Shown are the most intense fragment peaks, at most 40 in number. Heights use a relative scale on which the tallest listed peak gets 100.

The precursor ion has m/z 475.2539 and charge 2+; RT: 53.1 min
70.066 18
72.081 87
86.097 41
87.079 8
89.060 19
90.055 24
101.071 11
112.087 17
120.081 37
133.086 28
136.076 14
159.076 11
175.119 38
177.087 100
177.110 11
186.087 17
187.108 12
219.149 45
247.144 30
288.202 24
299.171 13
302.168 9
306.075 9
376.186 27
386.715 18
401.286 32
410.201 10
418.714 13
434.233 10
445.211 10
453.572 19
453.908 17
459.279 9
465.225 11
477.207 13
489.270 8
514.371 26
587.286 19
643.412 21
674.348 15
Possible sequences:
#1 FVELGQVSA [very high]
Calculated mass: 948.4916 Da
Error: +1.7 ppm
Explained intensity: 53%
Organism: Synechocystis sp.
Precursor neutral mass: 948.493 Da
Cleavage: one end was not made by the enzyme
Order not shown by the fragments: F1-V2, G5-Q6
Fragment annotation: {"Imm-V": 72.081, "Imm-L/I": 86.097, "y1": 90.055, "Imm-Q": 101.071, "Imm-F": 120.081, "y2-H2O": 159.076, "y2": 177.087, "int GQ": 186.087, "int VS": 187.108, "a2": 219.149, "b2": 247.144, "int LGQ": 299.171, "b3": 376.186, "b4": 489.270, "b6": 674.348}

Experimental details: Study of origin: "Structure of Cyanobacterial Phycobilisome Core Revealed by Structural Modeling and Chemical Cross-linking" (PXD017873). This sample is of Synechocystis sp. PCC 6803 substr. GT-S origin. The proteins underwent trypsin digestion. MS used: Q Exactive HF.